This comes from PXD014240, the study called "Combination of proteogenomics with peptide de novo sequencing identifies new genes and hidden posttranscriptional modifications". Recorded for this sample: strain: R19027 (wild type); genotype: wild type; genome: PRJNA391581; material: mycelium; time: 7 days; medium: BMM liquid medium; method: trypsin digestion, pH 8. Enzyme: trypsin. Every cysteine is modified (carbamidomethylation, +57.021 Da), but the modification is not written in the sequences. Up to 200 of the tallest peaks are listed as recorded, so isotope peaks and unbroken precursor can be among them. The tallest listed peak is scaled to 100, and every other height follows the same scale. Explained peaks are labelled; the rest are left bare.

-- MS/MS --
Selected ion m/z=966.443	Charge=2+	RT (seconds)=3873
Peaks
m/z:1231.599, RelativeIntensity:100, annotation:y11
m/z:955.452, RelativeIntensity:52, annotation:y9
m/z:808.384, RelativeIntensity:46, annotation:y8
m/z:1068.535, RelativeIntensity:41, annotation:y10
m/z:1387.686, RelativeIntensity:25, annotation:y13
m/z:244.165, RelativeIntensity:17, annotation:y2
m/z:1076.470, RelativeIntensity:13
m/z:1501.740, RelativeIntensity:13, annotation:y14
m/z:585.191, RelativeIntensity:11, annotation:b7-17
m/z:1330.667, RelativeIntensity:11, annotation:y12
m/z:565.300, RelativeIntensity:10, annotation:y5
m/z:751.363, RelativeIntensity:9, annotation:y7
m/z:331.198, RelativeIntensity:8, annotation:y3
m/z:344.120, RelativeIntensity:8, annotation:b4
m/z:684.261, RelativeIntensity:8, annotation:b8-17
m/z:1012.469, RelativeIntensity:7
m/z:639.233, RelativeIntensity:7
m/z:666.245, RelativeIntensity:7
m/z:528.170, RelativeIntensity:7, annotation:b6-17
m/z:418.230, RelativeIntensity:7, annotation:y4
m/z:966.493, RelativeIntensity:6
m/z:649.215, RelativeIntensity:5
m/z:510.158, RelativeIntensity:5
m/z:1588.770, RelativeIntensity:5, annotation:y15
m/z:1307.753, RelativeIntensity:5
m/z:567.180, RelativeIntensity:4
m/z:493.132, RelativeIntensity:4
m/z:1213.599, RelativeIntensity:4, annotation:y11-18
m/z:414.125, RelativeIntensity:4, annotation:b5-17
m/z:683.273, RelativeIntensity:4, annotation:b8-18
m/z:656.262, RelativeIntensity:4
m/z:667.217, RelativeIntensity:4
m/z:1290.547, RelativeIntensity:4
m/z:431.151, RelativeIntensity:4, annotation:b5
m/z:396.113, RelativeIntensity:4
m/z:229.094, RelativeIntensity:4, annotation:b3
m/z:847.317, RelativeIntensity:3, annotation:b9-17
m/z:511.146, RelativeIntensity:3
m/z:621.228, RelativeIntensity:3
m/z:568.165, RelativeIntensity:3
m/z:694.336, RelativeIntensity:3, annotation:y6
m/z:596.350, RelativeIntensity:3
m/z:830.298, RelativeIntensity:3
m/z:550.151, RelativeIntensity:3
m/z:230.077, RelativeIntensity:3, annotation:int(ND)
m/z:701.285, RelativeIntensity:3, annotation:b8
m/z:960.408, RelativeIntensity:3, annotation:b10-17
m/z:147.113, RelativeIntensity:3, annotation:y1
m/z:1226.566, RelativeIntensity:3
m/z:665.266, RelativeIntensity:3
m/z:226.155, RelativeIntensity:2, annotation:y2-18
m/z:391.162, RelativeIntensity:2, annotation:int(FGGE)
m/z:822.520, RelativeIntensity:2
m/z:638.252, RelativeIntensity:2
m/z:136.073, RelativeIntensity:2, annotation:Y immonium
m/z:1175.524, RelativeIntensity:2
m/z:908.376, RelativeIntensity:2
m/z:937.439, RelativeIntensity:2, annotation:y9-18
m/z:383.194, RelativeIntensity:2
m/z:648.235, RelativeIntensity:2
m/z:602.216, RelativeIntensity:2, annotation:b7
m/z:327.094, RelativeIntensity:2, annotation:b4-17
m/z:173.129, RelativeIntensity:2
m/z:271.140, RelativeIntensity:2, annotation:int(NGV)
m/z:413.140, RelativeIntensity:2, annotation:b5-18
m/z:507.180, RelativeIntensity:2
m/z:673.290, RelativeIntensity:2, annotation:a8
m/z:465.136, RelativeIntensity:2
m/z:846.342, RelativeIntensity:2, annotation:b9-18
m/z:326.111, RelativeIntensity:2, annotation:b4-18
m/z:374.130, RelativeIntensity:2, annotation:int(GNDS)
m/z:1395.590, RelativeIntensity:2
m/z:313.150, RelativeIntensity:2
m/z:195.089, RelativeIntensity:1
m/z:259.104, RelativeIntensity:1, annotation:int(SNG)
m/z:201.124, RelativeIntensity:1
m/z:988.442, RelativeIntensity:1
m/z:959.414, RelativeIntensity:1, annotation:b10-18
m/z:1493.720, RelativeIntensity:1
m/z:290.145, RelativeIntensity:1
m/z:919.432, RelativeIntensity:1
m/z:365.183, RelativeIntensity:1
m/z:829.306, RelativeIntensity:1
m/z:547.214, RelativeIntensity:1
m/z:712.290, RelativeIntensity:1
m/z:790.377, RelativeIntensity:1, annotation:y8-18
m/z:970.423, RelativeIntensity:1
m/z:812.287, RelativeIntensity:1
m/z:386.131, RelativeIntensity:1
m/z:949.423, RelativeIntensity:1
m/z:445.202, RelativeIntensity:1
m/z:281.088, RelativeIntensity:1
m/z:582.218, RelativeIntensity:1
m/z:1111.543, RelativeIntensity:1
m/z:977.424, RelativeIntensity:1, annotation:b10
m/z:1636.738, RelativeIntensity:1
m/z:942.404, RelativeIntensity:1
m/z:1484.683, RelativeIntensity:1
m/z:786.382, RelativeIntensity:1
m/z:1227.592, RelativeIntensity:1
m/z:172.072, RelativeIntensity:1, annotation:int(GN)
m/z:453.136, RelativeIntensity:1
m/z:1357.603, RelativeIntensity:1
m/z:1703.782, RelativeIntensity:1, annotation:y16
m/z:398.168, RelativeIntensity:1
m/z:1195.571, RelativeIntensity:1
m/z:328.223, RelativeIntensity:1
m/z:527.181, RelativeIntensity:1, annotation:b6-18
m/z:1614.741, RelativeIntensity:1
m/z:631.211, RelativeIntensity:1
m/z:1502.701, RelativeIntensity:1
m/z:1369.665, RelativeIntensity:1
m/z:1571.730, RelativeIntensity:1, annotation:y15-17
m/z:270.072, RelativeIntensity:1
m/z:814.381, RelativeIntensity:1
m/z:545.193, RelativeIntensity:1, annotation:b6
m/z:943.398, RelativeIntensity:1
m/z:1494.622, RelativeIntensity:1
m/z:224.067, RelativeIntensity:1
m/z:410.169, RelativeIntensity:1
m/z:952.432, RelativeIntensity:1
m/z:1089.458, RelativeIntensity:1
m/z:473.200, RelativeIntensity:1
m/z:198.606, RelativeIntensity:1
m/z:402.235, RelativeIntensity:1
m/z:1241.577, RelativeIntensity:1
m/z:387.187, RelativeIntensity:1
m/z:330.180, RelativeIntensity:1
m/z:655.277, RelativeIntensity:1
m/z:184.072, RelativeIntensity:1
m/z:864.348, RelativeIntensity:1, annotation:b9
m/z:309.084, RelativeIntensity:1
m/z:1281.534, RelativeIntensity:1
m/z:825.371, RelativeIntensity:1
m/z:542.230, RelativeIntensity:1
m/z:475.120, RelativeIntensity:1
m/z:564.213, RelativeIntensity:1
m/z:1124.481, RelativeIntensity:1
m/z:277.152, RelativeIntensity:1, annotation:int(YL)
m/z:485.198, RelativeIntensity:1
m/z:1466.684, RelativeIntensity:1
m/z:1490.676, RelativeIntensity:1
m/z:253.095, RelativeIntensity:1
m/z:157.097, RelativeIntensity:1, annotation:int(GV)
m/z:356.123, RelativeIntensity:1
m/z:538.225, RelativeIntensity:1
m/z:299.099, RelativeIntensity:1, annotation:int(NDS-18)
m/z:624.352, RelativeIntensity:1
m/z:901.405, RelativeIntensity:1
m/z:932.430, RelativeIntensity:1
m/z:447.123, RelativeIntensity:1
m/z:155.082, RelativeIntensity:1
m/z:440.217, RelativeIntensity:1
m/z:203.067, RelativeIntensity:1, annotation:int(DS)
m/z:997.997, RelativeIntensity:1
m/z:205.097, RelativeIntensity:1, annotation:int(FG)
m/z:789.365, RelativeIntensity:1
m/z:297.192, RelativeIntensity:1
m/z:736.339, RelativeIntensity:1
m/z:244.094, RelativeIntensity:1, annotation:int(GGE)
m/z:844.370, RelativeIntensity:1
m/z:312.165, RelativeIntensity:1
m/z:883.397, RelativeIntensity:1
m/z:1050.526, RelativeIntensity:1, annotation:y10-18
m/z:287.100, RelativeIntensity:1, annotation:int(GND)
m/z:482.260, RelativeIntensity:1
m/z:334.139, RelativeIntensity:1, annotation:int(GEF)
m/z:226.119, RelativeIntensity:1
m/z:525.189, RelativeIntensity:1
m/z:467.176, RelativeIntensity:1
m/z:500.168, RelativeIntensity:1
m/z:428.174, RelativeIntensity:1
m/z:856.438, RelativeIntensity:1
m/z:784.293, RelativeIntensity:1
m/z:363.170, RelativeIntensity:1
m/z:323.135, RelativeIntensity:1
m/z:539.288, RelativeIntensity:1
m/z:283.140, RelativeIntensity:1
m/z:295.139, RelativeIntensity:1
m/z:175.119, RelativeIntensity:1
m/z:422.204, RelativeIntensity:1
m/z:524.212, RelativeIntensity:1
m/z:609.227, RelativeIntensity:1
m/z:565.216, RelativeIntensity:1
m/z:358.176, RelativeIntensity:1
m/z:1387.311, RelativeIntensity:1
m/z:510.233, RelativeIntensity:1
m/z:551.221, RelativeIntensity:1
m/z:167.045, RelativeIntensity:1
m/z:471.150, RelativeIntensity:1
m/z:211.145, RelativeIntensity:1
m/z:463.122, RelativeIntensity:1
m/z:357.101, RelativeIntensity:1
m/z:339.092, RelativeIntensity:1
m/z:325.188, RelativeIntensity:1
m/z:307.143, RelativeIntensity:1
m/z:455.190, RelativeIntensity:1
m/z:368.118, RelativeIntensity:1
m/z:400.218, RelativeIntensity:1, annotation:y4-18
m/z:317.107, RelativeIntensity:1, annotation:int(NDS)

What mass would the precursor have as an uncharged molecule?
1930.871 Da. Working: subtract the proton mass 1.00728 from the m/z, then multiply by 2.

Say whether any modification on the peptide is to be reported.
None to report.

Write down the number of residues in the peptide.
19 residues in total.

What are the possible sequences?
GGNDSNGVYLFGGEFSSPK
ID confidence: 99%

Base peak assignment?
m/z 1231.599 corresponds to y11, i.e. the last 11 residues (YLFGGEFSSPK), charge 1+.